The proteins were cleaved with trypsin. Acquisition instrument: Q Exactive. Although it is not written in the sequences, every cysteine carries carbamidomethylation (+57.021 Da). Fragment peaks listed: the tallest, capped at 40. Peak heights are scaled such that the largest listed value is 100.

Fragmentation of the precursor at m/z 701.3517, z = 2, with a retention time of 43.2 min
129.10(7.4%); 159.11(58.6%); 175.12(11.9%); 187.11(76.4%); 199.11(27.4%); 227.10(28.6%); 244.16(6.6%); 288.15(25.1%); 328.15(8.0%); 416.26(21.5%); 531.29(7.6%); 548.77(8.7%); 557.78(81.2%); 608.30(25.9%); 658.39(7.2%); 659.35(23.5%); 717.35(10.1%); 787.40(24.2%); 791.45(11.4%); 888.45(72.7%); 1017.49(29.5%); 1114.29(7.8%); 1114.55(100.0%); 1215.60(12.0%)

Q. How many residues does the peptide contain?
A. Peptide length = 12 residues.

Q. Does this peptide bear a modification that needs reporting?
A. No modifications to list.

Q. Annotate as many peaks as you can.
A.
159.11,a2
175.12,y1
187.11,b2
199.11,internal-TP
227.10,internal-PE
288.15,b3
328.15,internal-TPE
416.26,y3
531.29,y4
548.77,y9-18(2+)
557.78,y9(2+)
608.30,y10(2+)
659.35,y5
787.40,y6
888.45,y7
1017.49,y8
1114.55,y9
1215.60,y10

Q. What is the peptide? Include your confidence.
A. SVTPETQQDQIR
Probability: 0.99

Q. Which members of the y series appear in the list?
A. y1, y3, y4, y5, y6, y7, y8, y9 and y10.

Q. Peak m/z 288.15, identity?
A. mz=288.15; ion=b3; description=the first 3 residues (SVT), charge 1+